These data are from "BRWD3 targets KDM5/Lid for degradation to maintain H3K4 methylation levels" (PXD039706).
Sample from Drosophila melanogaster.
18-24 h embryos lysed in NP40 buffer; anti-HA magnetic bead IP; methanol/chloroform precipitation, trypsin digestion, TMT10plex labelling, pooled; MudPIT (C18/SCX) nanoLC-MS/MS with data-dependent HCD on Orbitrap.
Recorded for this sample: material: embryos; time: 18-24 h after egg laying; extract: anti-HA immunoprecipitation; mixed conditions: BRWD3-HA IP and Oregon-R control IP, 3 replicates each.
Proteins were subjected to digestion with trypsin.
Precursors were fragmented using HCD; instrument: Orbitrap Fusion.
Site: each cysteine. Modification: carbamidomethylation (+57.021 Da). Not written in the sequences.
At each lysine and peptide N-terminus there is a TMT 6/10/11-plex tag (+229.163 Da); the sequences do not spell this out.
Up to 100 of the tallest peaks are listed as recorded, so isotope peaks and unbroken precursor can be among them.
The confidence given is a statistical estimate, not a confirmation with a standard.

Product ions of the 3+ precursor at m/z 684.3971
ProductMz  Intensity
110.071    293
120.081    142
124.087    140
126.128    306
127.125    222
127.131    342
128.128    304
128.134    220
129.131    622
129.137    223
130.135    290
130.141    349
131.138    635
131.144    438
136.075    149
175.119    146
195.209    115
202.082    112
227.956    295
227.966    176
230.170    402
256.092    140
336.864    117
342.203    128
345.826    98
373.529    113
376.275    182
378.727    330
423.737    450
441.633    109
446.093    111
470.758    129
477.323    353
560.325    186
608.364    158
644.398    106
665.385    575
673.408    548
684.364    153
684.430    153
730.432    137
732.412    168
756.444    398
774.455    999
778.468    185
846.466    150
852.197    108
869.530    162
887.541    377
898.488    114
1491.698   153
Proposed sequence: TAGTLTIIDTGIGMTK
Assignment confidence: confident
Elemental formula: C84[13C]8H161N19[15N]2O28S
Mass error: -2.7 ppm
Share of listed intensity explained: 66%
Cleavages seen: 9 of 15
Taxon: Drosophila melanogaster
Observed mass: 2050.169 Da
Labelled peaks: 376.275 y1+ | 477.323 y2+ | 608.364 y3+ | 665.385 y4+ | 778.468 y5+ | 560.325 b4+ | 673.408 b5+ | 774.455 b6+ | 887.541 b7+ | 756.444 b6-H2O+ | 869.530 b7-H2O+ | 342.203 int IID | 230.170 cleaved tag | 126.128 reporter | 127.125 reporter | 127.131 reporter | 128.128 reporter | 128.134 reporter | 129.131 reporter | 129.137 reporter | 130.135 reporter | 130.141 reporter | 131.138 reporter | 131.144 reporter